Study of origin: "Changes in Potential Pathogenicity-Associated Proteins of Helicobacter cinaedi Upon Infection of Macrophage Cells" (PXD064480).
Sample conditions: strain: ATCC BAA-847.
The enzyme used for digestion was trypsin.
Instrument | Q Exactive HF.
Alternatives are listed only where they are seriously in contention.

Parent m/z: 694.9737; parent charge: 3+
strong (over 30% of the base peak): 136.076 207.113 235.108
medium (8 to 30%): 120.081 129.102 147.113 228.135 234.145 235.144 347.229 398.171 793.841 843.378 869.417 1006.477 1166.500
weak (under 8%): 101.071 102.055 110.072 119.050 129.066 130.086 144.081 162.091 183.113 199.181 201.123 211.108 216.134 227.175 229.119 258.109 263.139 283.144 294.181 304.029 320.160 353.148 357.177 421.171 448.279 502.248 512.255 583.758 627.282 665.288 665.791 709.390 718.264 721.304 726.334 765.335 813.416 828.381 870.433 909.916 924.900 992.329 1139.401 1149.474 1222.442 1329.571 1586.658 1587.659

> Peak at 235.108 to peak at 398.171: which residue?
Gap: 163.063 | Match: tyrosine (Y) | Residue mass: 163.063

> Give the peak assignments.
ion	m/z
a2	207.113
Y immonium	136.076
b2	235.108
int. YV-CO	235.144
F immonium	120.081
y2	234.145
y13^2	793.841
y1-H2O	129.102
b3	398.171
y8	1006.477
y1	147.113
y7	869.417
y14^2	843.378
y3	347.229
y9	1166.500
int. VGA	228.135
int. GAE	258.109
int. YV	263.139
y2-H2O	216.134
y4	448.279
y10	1329.571
y1-NH3	130.086
y10^2 isotope	665.791
int. VGAE	357.177
int. LS	201.123
y10^2	665.288
int. GA	129.066
int. YVG	320.160
y6	709.390
y9^2	583.758
y12^2	765.335
y11-NH3^2	721.304
H immonium	110.072
E immonium	102.055
int. LS-H2O	183.113
y13 isotope	1587.659
int. GAEY	421.171
y15^2	924.900
y9-NH3	1149.474
int. GA-CO	101.071
y13	1586.658

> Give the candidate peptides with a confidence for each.
SFYVGAEYC[Carbamidomethyl]HC[Carbamidomethyl]NFTLSK
Chance of being right: 0.99
Could also be: n/a

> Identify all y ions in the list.
y1, y2, y3, y4, y6, y7, y8, y9, y10, y12, y13, y14 and y15.

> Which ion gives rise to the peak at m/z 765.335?
For m/z 765.335, the assignment is y12^2: the last 12 residues (AEYCHCNFTLSK), charge 2+.